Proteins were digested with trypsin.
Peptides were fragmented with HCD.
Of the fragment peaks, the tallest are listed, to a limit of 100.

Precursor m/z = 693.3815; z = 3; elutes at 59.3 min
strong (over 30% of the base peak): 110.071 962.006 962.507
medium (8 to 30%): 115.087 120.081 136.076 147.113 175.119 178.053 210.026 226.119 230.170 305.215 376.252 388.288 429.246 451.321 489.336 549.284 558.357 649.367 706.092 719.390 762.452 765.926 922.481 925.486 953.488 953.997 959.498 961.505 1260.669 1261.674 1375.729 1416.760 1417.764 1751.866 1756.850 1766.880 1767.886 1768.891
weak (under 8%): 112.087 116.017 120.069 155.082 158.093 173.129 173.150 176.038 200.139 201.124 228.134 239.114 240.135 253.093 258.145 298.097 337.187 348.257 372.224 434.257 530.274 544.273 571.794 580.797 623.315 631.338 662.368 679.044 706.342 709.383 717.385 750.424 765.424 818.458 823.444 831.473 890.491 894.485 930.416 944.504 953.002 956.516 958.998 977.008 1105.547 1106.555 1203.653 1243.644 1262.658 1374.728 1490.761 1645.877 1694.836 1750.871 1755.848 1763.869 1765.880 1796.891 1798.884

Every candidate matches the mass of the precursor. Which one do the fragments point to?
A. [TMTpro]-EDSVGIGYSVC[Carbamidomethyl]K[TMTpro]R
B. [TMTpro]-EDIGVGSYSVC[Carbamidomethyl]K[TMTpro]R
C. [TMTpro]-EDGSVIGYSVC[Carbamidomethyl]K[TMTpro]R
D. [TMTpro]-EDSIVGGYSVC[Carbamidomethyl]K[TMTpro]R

B; [TMTpro]-EDIGVGSYSVC[Carbamidomethyl]K[TMTpro]R.

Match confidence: 0.99
Assignments:
175.119 → y1
1203.653 → y7
1260.669 → y8
1416.760 → y10
765.424 → y11^2+
434.257 → b1
549.284 → b2
662.368 → b3
719.390 → b4
818.458 → b5
962.507 → b7
158.093 → y1-17
750.424 → y3-17
1243.644 → y8-17
944.504 → b7-18
112.087 → immonium R-17
136.076 → immonium Y
305.215 → intact tag
1261.674 → y8 isotope
1417.764 → y10 isotope